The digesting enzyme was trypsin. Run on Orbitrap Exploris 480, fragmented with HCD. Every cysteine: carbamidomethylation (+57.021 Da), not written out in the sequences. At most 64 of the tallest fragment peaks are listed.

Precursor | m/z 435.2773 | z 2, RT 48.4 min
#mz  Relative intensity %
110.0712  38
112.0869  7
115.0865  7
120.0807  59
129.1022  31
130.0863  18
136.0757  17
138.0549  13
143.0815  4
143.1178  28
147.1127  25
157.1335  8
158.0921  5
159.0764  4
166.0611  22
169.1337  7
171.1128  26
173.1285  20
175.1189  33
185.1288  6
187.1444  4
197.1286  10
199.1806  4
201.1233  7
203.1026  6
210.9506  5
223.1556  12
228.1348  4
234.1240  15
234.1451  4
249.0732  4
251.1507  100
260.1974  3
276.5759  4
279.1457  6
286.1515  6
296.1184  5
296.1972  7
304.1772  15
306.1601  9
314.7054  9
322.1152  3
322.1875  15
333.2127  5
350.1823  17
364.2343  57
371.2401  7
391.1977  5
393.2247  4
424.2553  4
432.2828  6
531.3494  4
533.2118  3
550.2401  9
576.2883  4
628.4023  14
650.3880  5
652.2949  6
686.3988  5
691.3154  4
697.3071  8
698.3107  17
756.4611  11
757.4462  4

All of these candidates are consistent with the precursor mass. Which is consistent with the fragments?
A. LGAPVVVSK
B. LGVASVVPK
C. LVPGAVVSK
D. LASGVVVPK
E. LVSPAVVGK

(A)
Matched b and y ions per candidate: 9 for A, 3 for B, 5 for C, 3 for D and 2 for E.

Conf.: 99%
Matched peaks:
y1-18	129.10
y1-17	130.09
a2	143.12
y1	147.11
b2	171.11
y2	234.15
y6(2+)	314.71
y3	333.21
y4	432.28
y5	531.35
y6	628.40
y8	756.46